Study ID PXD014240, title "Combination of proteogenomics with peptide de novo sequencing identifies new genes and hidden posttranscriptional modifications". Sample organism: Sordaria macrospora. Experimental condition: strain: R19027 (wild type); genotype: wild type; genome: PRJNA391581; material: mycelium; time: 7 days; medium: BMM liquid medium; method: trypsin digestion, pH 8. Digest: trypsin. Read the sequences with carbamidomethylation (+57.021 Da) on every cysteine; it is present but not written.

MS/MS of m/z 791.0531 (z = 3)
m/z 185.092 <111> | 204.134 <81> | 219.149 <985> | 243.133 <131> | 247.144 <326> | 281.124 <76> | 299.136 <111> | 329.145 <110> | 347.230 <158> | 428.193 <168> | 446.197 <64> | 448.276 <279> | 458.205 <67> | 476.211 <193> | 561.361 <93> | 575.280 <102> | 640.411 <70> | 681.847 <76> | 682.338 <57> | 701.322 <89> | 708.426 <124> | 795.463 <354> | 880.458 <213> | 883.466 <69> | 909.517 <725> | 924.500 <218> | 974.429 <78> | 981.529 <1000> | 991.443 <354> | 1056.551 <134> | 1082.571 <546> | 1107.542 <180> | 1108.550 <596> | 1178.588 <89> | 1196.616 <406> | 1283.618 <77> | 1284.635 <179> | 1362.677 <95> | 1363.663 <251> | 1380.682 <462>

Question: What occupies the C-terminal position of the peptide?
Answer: That is lysine (K).

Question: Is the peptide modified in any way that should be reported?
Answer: No.

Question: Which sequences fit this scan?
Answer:
1. FVGGDVGSTGNPSNTGESFLTSIK (confident)

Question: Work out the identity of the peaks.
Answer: {"internal PS": 185.092, "a2": 219.149, "b2": 247.144, "internal NPS-H2O": 281.124, "internal NPS": 299.136, "internal VGGD": 329.145, "y3": 347.230, "y4": 448.276, "b5-H2O": 458.205, "b5": 476.211, "y5": 561.361, "b6": 575.280, "y13-H2O++": 681.847, "y13-NH3++": 682.338, "b8-H2O": 701.322, "y6": 708.426, "y7": 795.463, "y8": 924.500, "b11-NH3": 974.429, "y9": 981.529, "b11": 991.443, "y10": 1082.571, "y11-H2O": 1178.588, "y11": 1196.616, "y13-H2O": 1362.677, "y13-NH3": 1363.663, "y13": 1380.682}

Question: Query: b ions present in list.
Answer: b2, b5, b6 and b11.

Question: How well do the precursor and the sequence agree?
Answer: Using the theoretical m/z of 791.0519, one obtains an error of +1.5 ppm.

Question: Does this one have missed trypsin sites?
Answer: None present.